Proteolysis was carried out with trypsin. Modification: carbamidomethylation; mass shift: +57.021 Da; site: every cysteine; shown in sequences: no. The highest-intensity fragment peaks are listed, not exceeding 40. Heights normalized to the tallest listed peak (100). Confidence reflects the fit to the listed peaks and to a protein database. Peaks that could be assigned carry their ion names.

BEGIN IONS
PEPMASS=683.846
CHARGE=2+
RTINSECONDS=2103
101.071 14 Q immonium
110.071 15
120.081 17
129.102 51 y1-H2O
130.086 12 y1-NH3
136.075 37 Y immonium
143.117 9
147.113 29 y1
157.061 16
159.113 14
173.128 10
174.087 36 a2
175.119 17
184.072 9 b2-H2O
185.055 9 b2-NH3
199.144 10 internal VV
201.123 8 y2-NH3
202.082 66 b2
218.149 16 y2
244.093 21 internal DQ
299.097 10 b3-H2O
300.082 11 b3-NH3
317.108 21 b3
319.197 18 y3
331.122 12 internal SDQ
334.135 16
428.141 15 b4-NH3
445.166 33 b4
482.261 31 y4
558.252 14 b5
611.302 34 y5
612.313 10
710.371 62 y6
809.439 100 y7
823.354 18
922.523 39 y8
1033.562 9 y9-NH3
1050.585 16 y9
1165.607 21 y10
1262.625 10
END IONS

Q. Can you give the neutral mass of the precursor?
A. 1365.677 Da, i.e. (m/z − 1.00728) × 2.

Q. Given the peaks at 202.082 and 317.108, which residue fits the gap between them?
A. The difference is 115.026, which corresponds to aspartate (D), residue mass 115.027.

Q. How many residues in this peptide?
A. A total of 12 residues.

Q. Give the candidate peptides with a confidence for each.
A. NSDQIVVEYTAK, almost certain, 99%

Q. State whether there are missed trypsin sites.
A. None were missed.

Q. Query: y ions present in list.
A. y1, y2, y3, y4, y5, y6, y7, y8, y9 and y10.